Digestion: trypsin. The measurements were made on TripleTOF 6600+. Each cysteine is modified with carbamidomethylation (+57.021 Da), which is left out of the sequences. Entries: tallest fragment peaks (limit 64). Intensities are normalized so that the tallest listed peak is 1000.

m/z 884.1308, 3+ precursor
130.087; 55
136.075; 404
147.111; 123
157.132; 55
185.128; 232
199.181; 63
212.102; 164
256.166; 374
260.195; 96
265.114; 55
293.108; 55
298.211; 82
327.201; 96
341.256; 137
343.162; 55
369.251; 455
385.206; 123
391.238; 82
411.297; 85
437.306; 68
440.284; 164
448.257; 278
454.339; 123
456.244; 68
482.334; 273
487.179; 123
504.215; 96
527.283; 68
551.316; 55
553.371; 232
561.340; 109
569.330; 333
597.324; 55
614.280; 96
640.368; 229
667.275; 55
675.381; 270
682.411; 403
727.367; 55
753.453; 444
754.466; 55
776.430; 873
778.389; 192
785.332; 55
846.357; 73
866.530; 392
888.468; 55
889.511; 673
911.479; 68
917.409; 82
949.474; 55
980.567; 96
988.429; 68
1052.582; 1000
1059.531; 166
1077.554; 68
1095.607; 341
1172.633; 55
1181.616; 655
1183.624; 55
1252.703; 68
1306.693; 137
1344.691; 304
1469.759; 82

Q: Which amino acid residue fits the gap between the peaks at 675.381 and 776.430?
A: That is a gap of 101.049, so it matches threonine (T) (residue mass 101.048).

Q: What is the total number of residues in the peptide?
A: 24 residues in total.

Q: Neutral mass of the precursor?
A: Subtract 1.00728 from the m/z and multiply the result by 3: 2649.371 Da.

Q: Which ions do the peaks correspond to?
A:
| m/z | ion |
|---|---|
| 147.111 | y1 +K |
| 260.195 | y2 +L |
| 391.238 | y3 +M |
| 448.257 | y4 +G |
| 561.340 | y5 +L |
| 675.381 | y6 +N |
| 776.430 | y7 +T |
| 889.511 | y8 +L |
| 1052.582 | y9 +Y |
| 1181.616 | y10 +E |
| 1344.691 | y11 +Y |
| 778.389 | y13++ +PN |
| 949.474 | y16++ +LND |
| 185.128 | b2 +LA |
| 256.166 | b3 +A |
| 369.251 | b4 +L |
| 482.334 | b5 +I |
| 553.371 | b6 +A |
| 682.411 | b7 +E |
| 753.453 | b8 +A |
| 866.530 | b9 +L |
| 980.567 | b10 +N |
| 1095.607 | b11 +D |
| 1306.693 | b13 +PN |
| 1469.759 | b14 +Y |
| 130.087 | y1-NH3 |
| 157.132 | a2 |
| 341.256 | a4 |
| 454.339 | a5 |
| 212.102 | int(PN) |
| 298.211 | int(ALI) |
| 343.162 | int(LND) |
| 385.206 | int(IAEA) |
| 136.075 | imm Y |

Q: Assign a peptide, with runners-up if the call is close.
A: LAALIAEALNDPNYEYLTNLGMLK
Confidence in the match: firm

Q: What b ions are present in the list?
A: b2, b3, b4, b5, b6, b7, b8, b9, b10, b11, b13 and b14.

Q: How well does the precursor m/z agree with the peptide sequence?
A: The computed m/z is 884.1314; the error is therefore -0.7 ppm.

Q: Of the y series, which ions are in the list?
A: y1, y2, y3, y4, y5, y6, y7, y8, y9, y10, y11, y13 and y16.